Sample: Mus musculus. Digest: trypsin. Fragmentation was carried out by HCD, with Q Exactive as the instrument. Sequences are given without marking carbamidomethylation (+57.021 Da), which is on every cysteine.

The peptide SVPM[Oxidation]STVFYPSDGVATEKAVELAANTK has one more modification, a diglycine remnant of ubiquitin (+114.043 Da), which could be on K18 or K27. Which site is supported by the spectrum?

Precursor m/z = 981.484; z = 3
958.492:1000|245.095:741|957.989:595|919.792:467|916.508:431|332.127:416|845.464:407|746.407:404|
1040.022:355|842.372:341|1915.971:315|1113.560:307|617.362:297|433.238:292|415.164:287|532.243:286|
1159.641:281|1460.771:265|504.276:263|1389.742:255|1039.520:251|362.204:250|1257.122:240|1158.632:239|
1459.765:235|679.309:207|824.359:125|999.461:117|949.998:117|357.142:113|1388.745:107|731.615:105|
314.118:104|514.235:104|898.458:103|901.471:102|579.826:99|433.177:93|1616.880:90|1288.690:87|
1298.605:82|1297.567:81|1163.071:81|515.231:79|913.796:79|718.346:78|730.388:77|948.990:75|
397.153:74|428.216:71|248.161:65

The modification is on K18: SVPM[Oxidation]STVFYPSDGVATEK[GG]AVELAANTK. The signal assigned to y7 at 746.407, y8 at 845.464 and y9 at 916.508 is compatible with K18 and not with K27.

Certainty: 0.98
Fragment assignments:
- y18^2 13C, 958.492
- y18^2, 957.989
- y9, 916.508
- PM[Oxidation]S internal, 332.127
- y8, 845.464
- y7, 746.407
- y19^2 13C, 1040.022
- y6, 617.362
- y4, 433.238
- PM[Oxidation]STV internal, 532.243
- y10 13C, 1159.641
- y13 13C, 1460.771
- y5, 504.276
- y19^2, 1039.520
- y3, 362.204
- y10, 1158.632
- y13, 1459.765
- PM[Oxidation]STVF internal, 679.309
- PSDG internal, 357.142
- y12, 1388.745
- PM[Oxidation]S-H2O internal, 314.118
- y10^2, 579.826
- PM[Oxidation]ST internal, 433.177
- b7, 718.346
- y13^2, 730.388
- y18-H2O^2, 948.990
- y2, 248.161